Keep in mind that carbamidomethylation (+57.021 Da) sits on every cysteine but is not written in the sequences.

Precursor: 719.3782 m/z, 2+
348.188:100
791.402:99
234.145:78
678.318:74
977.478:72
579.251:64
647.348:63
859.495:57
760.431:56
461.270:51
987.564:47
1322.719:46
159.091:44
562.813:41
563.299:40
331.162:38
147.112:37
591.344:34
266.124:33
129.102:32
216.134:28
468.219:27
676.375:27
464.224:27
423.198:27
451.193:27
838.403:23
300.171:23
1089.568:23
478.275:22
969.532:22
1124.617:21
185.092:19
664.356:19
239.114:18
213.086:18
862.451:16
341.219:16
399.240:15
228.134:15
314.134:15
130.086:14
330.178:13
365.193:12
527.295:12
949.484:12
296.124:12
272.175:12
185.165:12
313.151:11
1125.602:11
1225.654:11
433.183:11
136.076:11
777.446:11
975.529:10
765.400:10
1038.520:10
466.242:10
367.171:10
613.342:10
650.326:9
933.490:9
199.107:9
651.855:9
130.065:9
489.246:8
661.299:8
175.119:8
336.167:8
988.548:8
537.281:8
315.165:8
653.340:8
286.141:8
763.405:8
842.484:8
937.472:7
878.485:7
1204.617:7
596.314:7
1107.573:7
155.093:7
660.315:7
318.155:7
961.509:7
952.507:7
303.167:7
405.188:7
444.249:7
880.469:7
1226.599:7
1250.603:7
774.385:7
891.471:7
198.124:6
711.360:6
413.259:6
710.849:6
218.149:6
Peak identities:
y1: 147.112
y2: 234.145
y3: 348.188
y4: 461.270
y5: 647.348
y6: 760.431
y7: 859.495
y8: 987.564
y9: 1124.617
y9^2: 562.813
y10: 1225.654
y10^2: 613.342
y11: 1322.719
b2: 213.086
b3: 314.134
b4: 451.193
b5: 579.251
b6: 678.318
b7: 791.402
b8: 977.478
b8^2: 489.246
b10: 1204.617
y1-H2O: 129.102
y1-NH3: 130.086
y2-H2O: 216.134
y3-H2O: 330.178
y3-NH3: 331.162
y4-NH3: 444.249
y7-NH3: 842.484
b3-H2O: 296.124
b4-H2O: 433.183
b6-H2O: 660.315
b6-NH3: 661.299
b7-NH3: 774.385
a2: 185.092
a3: 286.141
a4: 423.198
a6: 650.326
a7: 763.405
a8: 949.484
int PT: 199.107
int QV: 228.134
int TH: 239.114
int HQ: 266.124
int LW-CO: 272.175
int LW: 300.171
int INS: 315.165
int PTH-H2O: 318.155
int PTH: 336.167
int QVL: 341.219
int HQV: 365.193
int THQ: 367.171
int VLW: 399.240
int PTHQ: 464.224
int THQV: 466.242
int HQVL: 478.275
int QVLW: 527.295
int PTHQVL: 676.375
imm(W): 159.091
Possible sequences:
* DPTHQVLWINSK (0.99)
Chemical formula: C65H100N18O19; Precursor mass error: +0.4 ppm; Explained intensity: 77%; Bond coverage: 11 of 11; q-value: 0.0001; Residues the ladder does not order: none

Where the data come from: Conditions of this sample: organism: Cuerna striata; material: spermatostyles (pooled from several males); extract: SDS-PAGE gel slice, in-gel tryptic digest; fraction: gel slice 3. Peptides were produced with trypsin as the protease. Instrument = Orbitrap Fusion Lumos.